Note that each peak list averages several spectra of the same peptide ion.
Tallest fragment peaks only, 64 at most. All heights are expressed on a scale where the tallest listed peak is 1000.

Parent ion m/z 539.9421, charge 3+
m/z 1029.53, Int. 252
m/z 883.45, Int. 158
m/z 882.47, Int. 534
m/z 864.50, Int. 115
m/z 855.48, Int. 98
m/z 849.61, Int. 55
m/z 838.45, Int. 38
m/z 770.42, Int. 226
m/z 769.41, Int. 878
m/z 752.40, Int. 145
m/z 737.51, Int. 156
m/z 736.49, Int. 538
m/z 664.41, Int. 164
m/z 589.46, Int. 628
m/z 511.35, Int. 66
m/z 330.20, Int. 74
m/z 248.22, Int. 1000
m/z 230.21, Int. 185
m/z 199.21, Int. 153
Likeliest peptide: SSLNHDDIFILDTK
Match probability: 90%
Monoisotopic mass: 1616.8046 Da
Explained intensity: 89%
Bonds covered: 4 of 13
Residues whose order the peaks leave open: S1-D7, I10-D12, T13-K14
Matched peaks: 230.21 -> y2-H2O | 248.22 -> y2 | 589.46 -> y5 | 736.49 -> y6 | 737.51 -> y6 iso1 | 752.40 -> b7-NH3 | 769.41 -> b7 | 770.42 -> b7 iso1 | 849.61 -> y7 | 864.50 -> b8-H2O | 882.47 -> b8 | 883.45 -> b8 iso1 | 1029.53 -> b9

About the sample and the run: The sample was sourced from Zea mays. The fragmentation method was HCD. Fragment tolerance: 0.5 m/z.